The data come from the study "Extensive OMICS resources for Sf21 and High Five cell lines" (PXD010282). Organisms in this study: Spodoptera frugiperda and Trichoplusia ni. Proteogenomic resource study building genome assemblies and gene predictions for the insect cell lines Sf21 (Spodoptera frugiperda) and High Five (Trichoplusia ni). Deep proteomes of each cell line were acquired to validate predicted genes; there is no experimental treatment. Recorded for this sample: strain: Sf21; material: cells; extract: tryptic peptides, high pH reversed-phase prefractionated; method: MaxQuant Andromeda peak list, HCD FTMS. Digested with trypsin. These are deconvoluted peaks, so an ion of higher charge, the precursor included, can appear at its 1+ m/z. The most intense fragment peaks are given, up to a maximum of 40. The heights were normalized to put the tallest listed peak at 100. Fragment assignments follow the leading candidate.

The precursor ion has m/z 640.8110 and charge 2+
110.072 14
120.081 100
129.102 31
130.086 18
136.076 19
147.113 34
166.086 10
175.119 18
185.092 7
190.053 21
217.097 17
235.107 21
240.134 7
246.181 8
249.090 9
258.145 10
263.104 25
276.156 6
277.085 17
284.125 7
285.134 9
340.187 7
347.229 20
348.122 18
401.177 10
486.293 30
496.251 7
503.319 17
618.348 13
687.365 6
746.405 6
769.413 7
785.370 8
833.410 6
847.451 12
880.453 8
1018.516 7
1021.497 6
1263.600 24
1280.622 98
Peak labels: [(120.081, "immonium F"), (129.102, "y1-H2O"), (130.086, "y1-NH3"), (147.113, "y1"), (235.107, "a2"), (240.134, "int. GVT-H2O"), (246.181, "y2"), (258.145, "int. GVT"), (263.104, "b2"), (347.229, "y3"), (401.177, "int. GNTQ"), (486.293, "y5-NH3"), (503.319, "y5"), (618.348, "y6"), (746.405, "y7"), (847.451, "y8"), (1018.516, "y10")]
Call: FN[+0.9840]GNTQDGVTVK
Confidence: very high
Alternatives: nothing close
PTMs: deamidation on N2; Observed mass: 1279.607 Da; Order not fixed by the main ion series: F1-N2, G3-N4, G8-V9